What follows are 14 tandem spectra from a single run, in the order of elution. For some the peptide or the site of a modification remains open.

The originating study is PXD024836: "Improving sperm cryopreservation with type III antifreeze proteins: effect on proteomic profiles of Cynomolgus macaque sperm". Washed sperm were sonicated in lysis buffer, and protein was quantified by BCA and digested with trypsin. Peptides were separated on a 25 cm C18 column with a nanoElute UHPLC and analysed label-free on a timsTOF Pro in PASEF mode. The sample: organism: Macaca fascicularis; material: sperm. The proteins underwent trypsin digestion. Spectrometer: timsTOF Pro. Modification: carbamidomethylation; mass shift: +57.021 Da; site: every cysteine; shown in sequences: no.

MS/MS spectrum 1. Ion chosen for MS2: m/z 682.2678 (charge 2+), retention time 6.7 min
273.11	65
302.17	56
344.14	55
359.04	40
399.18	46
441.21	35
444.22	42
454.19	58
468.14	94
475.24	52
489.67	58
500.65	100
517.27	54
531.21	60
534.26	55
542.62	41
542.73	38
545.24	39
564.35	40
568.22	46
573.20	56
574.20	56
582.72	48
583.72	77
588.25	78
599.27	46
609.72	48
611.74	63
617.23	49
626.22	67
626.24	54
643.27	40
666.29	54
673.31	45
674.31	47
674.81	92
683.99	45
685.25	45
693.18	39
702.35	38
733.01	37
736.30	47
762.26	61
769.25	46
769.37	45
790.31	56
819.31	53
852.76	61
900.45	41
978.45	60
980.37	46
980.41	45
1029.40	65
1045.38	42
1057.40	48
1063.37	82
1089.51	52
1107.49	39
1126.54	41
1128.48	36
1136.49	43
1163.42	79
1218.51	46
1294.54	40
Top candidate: LSTEDDDSGHCK (very weak, 25%)
Precursor neutral mass: 1362.521 Da
Peaks accounted for: b3 302.17 | y5 588.25 | y11-NH3 2+ 617.23 | b6-H2O 643.27 | a10 1029.40 | b10 1057.40 | y10 1163.42

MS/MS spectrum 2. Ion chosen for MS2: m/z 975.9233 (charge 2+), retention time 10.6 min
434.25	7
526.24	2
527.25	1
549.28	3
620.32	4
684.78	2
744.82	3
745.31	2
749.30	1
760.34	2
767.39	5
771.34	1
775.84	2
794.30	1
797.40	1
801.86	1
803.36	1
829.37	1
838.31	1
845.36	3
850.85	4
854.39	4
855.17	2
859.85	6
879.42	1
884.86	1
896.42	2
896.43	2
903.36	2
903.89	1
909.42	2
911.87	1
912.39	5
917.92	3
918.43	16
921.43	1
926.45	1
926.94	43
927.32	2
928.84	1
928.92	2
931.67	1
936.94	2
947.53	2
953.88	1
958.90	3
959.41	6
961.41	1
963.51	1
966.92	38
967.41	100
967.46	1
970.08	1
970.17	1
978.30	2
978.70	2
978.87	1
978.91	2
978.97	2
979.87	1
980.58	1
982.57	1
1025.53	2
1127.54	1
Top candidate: QMSQRES[Phospho]KEFADSISK (moderate, 70%) / QMS[Phospho]QRESKEFADSISK (very weak, 15%)
Localization is not certain.
Precursor neutral mass: 1949.832 Da
Peaks accounted for for the leading candidate: y4 434.25 | y5 549.28 | y6 620.32 | b6 760.34 | y7 767.39 | b13-NH3 2+ 794.30 | y14-H3PO4 2+ 797.40 | b7-H3PO4 829.37 | b14-NH3 2+ 850.85 | y8-NH3 879.42 | y8 896.43 | precursor-H3PO4 2+ 926.94 | b7 927.32 | precursor-H2O 2+ 966.92 | precursor-NH3 2+ 967.41

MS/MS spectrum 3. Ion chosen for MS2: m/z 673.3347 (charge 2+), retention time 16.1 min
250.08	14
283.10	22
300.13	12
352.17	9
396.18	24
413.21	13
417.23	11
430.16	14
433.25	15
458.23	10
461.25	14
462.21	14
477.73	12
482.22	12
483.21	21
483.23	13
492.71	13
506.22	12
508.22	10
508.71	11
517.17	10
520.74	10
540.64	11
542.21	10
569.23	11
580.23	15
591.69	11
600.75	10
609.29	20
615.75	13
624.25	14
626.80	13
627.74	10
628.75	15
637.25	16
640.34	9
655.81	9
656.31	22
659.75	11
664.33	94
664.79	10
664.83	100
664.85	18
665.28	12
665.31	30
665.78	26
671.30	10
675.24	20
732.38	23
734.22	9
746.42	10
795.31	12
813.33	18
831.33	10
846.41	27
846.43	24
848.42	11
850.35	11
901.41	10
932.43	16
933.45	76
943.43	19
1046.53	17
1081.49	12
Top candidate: QGNLSNTDVQAAK (moderate, 80%)
Precursor neutral mass: 1344.655 Da
Peaks accounted for: b3-NH3 283.10 | b3 300.13 | b4-NH3 396.18 | b4 413.21 | y9-H2O 2+ 458.23 | b5-H2O 482.22 | b5-NH3 483.21 | y12 2+ 609.29 | precursor-H2O 2+ 664.33 | precursor-NH3 2+ 664.83 | y7 732.38 | b8-NH3 813.33 | y8 846.43 | y9 933.45 | y10 1046.53

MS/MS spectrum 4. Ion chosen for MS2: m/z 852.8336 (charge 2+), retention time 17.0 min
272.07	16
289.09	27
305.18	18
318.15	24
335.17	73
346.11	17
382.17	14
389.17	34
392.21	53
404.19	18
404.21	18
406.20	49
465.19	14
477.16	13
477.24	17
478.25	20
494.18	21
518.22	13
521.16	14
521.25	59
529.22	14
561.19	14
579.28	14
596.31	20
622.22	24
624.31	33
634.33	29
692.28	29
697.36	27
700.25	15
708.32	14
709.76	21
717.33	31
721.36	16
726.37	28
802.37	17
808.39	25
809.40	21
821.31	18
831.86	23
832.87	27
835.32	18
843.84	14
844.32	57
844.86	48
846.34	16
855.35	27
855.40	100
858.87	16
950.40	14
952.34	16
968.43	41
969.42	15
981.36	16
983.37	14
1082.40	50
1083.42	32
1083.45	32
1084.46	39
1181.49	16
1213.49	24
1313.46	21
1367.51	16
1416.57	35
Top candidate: CQGFEDCSSIESSAK (very strong, 99%)
Mods: only the fixed ones
Share of listed intensity explained: 32%
Precursor neutral mass: 1703.653 Da
Order not shown by the fragments: C1-Q2, F4-E5, S13-K15
Peaks accounted for: b2-NH3 272.07 | b2 289.09 | y3 305.18 | b3 346.11 | y4 392.21 | y5 521.25 | b5 622.22 | y6 634.33 | y7 721.36 | y8 808.39 | precursor-H2O 2+ 843.84 | precursor-NH3 2+ 844.32 | y9-H2O 950.40 | y9 968.43 | y10 1083.45 | y10 M+1 1084.46 | b11 1313.46 | y13 1416.57

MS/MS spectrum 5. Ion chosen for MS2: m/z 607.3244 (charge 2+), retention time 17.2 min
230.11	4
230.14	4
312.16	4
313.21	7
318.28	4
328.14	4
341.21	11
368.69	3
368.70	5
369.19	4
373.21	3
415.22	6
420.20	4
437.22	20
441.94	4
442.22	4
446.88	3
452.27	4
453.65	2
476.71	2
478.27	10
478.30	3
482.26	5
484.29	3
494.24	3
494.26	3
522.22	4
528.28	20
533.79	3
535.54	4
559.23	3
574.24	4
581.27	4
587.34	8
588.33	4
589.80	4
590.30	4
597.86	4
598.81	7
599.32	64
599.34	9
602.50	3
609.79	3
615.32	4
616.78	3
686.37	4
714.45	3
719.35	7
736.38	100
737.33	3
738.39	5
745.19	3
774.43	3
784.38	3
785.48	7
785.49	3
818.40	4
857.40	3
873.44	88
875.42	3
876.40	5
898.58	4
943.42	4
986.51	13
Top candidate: NLIHHAAQGPR (very strong, 99%)
Mods: none
Share of listed intensity explained: 65%
Precursor neutral mass: 1212.634 Da
Order not shown by the fragments: N1-L2, A7-R11
Peaks accounted for: y3-NH3 312.16 | a3 313.21 | b3 341.21 | y7 2+ 368.69 | y8 2+ 437.22 | b4 478.27 | y5 528.28 | precursor-NH3 2+ 598.81 | y6 599.32 | b6 686.37 | y7-NH3 719.35 | y7 736.38 | y8 873.44 | y9 986.51

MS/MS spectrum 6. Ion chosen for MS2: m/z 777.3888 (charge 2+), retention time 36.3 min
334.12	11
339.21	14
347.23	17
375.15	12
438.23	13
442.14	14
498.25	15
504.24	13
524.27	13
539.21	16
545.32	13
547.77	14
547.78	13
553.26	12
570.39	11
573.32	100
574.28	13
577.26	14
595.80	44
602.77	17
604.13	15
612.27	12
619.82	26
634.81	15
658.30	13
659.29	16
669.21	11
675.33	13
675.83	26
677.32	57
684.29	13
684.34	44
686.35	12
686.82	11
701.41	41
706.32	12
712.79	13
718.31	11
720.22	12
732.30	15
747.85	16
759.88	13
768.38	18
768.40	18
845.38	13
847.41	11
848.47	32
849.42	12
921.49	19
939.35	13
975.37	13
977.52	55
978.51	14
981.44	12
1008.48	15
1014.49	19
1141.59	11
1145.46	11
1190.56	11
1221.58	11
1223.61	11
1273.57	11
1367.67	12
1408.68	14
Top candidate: SVENFEFKPELSK (very strong, 99%)
Mods: none
Share of listed intensity explained: 36%
Precursor neutral mass: 1552.763 Da
Order not shown by the fragments: S1-V2, N4-F5, P9-E10, L11-K13
Peaks accounted for: y3 347.23 | y5 573.32 | b5 577.26 | y10 2+ 619.82 | y11-H2O 2+ 675.33 | y11-NH3 2+ 675.83 | y11 2+ 684.34 | y6 701.41 | precursor-H2O 2+ 768.38 | y7 848.47 | y8 977.52 | b8 981.44 | y10-NH3 1221.58 | y11 1367.67

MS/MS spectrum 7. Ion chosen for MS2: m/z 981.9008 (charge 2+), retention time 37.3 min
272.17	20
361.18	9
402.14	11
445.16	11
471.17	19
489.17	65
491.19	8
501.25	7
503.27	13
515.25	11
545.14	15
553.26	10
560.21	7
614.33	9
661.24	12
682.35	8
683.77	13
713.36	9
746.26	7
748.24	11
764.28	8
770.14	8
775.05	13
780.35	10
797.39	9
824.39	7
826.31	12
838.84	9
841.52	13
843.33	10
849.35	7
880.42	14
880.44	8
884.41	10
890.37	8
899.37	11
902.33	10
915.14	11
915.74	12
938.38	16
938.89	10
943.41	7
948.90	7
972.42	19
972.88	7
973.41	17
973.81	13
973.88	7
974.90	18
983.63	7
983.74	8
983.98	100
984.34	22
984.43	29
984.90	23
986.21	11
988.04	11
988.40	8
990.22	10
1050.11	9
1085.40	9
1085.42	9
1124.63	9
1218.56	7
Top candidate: SPCGSPCPATCSSLNDPR (moderate, 75%)
Precursor neutral mass: 1961.787 Da
Peaks accounted for: y2 272.17 | b4 402.14 | b5-H2O 471.17 | b5 489.17 | y4 501.25 | y5 614.33 | b7 746.26 | y17 2+ 938.38 | precursor-H2O 2+ 972.88 | precursor-NH3 2+ 973.41

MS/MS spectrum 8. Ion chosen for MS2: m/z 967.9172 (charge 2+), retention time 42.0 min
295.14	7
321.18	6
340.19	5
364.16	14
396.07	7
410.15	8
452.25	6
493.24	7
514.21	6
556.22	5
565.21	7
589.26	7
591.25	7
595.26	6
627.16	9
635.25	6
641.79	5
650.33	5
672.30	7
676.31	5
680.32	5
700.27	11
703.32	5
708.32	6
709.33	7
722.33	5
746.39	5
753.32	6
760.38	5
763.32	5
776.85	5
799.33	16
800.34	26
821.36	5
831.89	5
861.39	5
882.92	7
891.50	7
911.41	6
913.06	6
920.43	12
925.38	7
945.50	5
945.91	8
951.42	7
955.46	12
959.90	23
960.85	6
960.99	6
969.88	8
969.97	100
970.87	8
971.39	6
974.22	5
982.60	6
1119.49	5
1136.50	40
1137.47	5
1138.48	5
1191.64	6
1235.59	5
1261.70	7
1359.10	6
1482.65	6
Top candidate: FFSASCVPCADQSSFPK (moderate, 70%)
Precursor neutral mass: 1933.820 Da
Peaks accounted for: b2 295.14 | b3-H2O 364.16 | y6-NH3 676.31 | b6 700.27 | b7 799.33 | y8-H2O 861.39 | y10-NH3 1119.49 | y10 1136.50 | y11 1235.59 | y13 1482.65

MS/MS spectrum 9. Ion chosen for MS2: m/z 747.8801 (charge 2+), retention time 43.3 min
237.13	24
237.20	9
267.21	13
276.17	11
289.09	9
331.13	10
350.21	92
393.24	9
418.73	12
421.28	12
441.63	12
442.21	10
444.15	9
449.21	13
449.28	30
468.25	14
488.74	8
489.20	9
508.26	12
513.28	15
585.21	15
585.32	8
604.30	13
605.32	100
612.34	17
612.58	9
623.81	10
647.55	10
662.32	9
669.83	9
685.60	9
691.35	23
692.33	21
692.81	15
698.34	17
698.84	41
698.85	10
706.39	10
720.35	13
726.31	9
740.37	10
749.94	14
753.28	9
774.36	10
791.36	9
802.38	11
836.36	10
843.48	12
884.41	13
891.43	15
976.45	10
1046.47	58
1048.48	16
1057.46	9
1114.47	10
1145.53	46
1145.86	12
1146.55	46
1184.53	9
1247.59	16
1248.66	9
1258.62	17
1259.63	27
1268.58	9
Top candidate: VHIVYYDPDVFK (very strong, 99%)
Mods: none
Share of listed intensity explained: 47%
Precursor neutral mass: 1493.746 Da
Order not shown by the fragments: V10-K12
Peaks accounted for: b2 237.13 | y2-H2O 276.17 | b3 350.21 | y3 393.24 | y7 2+ 442.21 | b4 449.28 | y4 508.26 | HIVY internal 513.28 | y5 605.32 | b5 612.34 | y11 2+ 698.34 | y6 720.35 | y8 1046.47 | y9 1145.53 | y9 M+1 1146.55 | y10 1258.62

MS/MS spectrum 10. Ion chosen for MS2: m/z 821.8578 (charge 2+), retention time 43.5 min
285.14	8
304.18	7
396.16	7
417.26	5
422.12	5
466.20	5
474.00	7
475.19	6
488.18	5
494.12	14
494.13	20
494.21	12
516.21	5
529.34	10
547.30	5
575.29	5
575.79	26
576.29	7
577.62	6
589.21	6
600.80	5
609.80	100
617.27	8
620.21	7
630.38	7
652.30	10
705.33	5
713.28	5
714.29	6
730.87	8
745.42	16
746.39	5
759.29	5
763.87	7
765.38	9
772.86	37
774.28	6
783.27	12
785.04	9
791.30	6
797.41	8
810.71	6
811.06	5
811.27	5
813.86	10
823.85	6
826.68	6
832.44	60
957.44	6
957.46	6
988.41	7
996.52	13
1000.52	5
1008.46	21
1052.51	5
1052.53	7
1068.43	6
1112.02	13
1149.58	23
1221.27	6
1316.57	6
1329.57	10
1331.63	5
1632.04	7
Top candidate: YYS[Phospho]PGYSDTLLQR (very strong, 99%)
Mods: phosphorylation on S3
Share of listed intensity explained: 44%
Precursor neutral mass: 1641.701 Da
Order not shown by the fragments: G5-Y6, L10-R13
Peaks accounted for: b3-H3PO4 396.16 | b3 494.13 | y4 529.34 | y10 2+ 575.29 | y11-H3PO4 2+ 609.80 | y5 630.38 | b6-H3PO4 713.28 | y6 745.42 | precursor-H3PO4 2+ 772.86 | b6 811.27 | y7 832.44 | y9 1052.53 | y10 1149.58 | y11 1316.57

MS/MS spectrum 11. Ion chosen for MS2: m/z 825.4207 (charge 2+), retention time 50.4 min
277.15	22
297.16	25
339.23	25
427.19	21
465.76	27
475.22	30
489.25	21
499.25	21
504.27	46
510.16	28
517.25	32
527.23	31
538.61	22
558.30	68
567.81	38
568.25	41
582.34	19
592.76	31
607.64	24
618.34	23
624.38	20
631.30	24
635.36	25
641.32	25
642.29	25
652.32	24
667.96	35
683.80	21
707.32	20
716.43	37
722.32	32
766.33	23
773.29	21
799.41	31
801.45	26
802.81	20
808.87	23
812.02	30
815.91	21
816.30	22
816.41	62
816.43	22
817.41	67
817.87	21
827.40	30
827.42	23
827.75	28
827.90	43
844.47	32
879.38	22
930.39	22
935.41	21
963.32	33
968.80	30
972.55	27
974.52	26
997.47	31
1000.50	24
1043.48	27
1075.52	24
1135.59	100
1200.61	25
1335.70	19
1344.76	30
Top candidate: EGQTVYQQVLSLER (weak, 55%)
Precursor neutral mass: 1648.827 Da
Peaks accounted for: y6 716.43 | precursor-H2O 2+ 816.43 | y7 844.47 | y8 972.55 | y9 1135.59

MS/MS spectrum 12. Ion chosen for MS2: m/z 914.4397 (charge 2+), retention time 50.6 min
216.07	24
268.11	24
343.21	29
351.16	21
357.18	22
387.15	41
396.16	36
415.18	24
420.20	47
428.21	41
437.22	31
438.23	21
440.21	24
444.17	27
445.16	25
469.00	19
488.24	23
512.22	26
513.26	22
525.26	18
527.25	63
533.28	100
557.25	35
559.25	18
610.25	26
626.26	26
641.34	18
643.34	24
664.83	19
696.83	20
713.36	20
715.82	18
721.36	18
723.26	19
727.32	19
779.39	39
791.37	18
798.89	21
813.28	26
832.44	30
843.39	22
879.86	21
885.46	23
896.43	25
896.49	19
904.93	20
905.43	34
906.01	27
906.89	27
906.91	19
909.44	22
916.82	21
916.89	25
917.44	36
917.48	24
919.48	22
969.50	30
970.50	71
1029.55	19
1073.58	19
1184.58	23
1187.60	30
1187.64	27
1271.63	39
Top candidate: AEADGLSTNHWLIGTDK (very strong, 98%)
Mods: none
Share of listed intensity explained: 27%
Precursor neutral mass: 1826.865 Da
Order not shown by the fragments: A1-D4, T8-N9, W11-L12, G14-K17
Peaks accounted for: b4 387.15 | y4 420.20 | HWL internal 437.22 | b5 444.17 | y5 533.28 | b6 557.25 | y13 2+ 721.36 | b8-H2O 727.32 | y7 832.44 | precursor-H2O 2+ 905.43 | y8 969.50 | y10 1184.58 | y11 1271.63

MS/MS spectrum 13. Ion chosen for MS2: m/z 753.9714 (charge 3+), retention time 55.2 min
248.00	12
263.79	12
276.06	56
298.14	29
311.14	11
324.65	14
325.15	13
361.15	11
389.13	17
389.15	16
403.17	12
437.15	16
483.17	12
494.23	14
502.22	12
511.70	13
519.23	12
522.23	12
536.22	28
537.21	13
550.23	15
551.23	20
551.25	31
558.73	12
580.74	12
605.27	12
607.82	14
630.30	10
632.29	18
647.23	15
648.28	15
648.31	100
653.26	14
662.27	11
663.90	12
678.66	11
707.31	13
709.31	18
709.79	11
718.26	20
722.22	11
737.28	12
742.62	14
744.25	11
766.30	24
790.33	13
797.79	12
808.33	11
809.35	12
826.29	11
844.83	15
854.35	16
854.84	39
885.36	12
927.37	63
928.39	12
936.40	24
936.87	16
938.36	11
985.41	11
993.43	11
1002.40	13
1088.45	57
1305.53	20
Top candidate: DCIFCELTDST[Dehydrated]QCPGTSMR (very weak, 35%) / DCIFCELT[Dehydrated]DSTQCPGTSMR (very weak, 20%) / DCIFCELTDS[Dehydrated]TQCPGTSMR (very weak, 20%) / DCIFCELTD[Dehydrated]STQCPGTSMR (very weak, 15%)
Localization is not certain.
Precursor neutral mass: 2258.892 Da
Peaks accounted for for the leading candidate: b2 276.06 | y6 2+ 324.65 | a3 361.15 | b3 389.15 | y4 494.23 | b4 536.22 | IFCE internal 550.23 | y5 551.25 | y6-H2O 630.30 | y6 648.31 | y12-NH3 2+ 653.26 | y13-H2O 2+ 709.31 | y13-NH3 2+ 709.79 | y7-H2O 790.33 | y7 808.33 | y15-NH3 2+ 854.35 | y16-H2O 2+ 927.37 | y8 936.40 | b7 938.36 | y9-NH3 1002.40 | y10-H2O 1088.45

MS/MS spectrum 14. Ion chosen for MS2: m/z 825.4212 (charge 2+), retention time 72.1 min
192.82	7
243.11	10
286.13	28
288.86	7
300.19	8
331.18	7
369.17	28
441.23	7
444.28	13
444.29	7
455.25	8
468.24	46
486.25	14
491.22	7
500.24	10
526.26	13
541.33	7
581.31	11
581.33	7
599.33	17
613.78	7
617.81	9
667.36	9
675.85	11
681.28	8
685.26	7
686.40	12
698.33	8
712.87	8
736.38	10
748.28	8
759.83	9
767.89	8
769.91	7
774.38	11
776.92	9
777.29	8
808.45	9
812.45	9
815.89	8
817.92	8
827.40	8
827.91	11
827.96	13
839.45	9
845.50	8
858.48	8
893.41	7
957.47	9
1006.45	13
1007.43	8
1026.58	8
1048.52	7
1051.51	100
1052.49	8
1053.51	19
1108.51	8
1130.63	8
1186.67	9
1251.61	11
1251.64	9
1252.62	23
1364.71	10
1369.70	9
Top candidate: N[Deamidated]AVISLPSMYEGLVR (moderate, 80%)
Precursor neutral mass: 1648.828 Da
Peaks accounted for: b3 286.13 | VIS internal 300.19 | y4 444.29 | b5-H2O 468.24 | b5 486.25 | y9 2+ 526.26 | b6 599.33 | y11-NH3 2+ 617.81 | y6 736.38 | y9 1051.51 | y12 1364.71